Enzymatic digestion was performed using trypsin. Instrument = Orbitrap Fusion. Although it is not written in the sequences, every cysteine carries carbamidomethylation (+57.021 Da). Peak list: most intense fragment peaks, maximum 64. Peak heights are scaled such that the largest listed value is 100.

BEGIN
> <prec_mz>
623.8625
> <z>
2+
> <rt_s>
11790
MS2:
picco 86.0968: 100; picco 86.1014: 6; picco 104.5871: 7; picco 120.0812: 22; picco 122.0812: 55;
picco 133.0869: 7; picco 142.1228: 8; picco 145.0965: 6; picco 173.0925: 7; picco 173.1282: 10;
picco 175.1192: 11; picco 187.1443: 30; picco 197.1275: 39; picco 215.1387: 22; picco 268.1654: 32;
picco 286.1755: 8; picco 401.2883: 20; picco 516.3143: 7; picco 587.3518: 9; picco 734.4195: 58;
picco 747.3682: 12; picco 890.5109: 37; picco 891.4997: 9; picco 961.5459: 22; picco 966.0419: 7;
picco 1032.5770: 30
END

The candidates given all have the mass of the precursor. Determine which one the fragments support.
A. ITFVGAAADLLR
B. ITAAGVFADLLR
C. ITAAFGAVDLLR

Answer: B

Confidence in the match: 99%
Ions assigned: y1 (175.1192), y3 (401.2883), y4 (516.3143), y5 (587.3518), y6 (734.4195), y8 (890.5109), y9 (961.5459), y10 (1032.5770), b2 (215.1387), b3 (286.1755), b2-H2O (197.1275), b3-H2O (268.1654), a2 (187.1443), int(TA-CO) (145.0965), int(TA) (173.0925), L/I immonium (86.0968), F immonium (120.0812)